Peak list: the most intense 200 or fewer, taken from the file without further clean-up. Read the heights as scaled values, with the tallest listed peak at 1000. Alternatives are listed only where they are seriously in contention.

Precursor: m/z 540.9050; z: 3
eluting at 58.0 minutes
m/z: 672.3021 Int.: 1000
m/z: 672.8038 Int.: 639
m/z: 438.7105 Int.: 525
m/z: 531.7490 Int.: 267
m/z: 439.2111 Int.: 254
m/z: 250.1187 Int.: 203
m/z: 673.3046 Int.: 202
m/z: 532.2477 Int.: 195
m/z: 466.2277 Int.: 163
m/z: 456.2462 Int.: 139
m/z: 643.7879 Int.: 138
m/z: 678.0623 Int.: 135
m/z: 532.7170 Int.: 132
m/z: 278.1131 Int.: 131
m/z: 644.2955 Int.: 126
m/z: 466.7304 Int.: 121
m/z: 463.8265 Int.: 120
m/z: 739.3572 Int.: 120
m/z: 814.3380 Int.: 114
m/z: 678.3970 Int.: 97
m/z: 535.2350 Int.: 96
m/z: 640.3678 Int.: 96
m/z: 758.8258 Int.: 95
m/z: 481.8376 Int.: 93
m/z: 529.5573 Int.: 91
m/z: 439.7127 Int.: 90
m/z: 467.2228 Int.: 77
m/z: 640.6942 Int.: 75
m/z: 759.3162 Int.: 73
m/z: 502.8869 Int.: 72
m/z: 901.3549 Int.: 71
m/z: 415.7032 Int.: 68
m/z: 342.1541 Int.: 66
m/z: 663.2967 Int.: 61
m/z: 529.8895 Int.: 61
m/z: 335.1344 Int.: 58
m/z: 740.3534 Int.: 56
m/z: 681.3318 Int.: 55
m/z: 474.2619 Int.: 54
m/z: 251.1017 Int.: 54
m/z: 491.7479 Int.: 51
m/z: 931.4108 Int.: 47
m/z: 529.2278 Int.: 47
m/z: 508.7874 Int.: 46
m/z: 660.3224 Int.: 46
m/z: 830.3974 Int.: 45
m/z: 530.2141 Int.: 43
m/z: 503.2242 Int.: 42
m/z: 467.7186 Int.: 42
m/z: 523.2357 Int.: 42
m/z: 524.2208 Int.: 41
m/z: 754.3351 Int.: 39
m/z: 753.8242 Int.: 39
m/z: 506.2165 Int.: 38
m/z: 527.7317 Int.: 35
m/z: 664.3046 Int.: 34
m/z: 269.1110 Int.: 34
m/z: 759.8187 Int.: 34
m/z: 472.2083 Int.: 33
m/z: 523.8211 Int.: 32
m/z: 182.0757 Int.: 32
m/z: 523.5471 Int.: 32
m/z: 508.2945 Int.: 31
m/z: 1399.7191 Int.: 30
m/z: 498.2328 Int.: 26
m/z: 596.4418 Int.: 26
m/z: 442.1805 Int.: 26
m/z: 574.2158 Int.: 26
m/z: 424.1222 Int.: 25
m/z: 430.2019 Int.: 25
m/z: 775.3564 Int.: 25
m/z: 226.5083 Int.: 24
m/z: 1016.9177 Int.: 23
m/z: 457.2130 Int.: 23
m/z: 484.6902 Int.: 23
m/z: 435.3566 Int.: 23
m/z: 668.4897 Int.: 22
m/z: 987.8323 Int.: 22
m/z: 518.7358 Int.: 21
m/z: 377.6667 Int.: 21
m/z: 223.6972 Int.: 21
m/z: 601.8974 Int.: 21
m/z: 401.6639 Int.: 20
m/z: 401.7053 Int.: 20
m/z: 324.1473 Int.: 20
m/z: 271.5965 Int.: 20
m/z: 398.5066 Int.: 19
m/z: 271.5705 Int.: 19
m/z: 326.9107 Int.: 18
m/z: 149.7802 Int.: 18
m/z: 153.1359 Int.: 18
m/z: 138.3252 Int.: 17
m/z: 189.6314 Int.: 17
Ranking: {"NYGPGHGYDGEERAV": 0.99}
Mods: none | Molecular formula: C69H97N21O25 | Calculated mass: 1619.6964 Da | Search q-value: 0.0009 | Measured neutral mass: 1619.693 Da | Order not shown by the fragments: P4-H6, G10-E11, E12-V15
Ion assignments: 672.30 -> y13^2, 672.80 -> y13^2 isotope, 250.12 -> a2, 673.30 -> y13^2 2nd isotope, 643.79 -> y12^2, 278.11 -> b2, 644.30 -> y12^2 isotope, 535.24 -> precursor-17^3, 502.89 -> y14^3, 342.15 -> b7^2, 663.30 -> y13-18^2, 335.13 -> b3, 474.26 -> y4, 660.32 -> y6, 503.22 -> y14^3 isotope, 753.82 -> y14^2, 498.23 -> y9^2, 574.22 -> b11^2, 775.36 -> y7

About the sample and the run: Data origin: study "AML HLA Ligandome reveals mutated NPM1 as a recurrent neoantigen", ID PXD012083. Biological source: Homo sapiens. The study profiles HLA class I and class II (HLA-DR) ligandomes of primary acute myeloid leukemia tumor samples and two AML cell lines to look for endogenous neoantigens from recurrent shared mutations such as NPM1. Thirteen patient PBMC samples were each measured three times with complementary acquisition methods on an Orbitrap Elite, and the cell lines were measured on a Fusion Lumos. The sample: material: peripheral blood mononuclear cells; clinical group: acute myeloid leukemia; extract: HLA-bound peptides (immunoprecipitation). Enzyme field: none; sample not digested. Fragmentation was carried out by CID.